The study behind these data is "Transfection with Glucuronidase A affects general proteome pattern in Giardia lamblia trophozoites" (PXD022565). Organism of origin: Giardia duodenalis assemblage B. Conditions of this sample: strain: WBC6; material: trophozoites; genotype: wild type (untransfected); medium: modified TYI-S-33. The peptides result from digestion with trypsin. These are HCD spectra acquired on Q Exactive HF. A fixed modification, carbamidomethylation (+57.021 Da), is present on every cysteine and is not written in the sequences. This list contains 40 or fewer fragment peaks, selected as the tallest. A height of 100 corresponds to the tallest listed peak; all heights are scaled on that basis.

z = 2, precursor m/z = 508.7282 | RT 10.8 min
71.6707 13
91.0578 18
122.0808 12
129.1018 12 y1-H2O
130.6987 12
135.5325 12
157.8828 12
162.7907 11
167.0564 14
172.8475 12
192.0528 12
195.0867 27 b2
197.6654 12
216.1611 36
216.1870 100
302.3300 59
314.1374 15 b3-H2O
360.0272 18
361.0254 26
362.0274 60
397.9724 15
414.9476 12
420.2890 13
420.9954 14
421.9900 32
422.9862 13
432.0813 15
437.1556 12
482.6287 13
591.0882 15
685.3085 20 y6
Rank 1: GHHGPHCSK (confidence 0.90)
Modifications: only the fixed ones; Monoisotopic mass: 1015.4406 Da; Matched intensity: 11%; Bond coverage: 2 of 8; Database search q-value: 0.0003; Order not fixed by the main ion series: G1-H2, G4-K9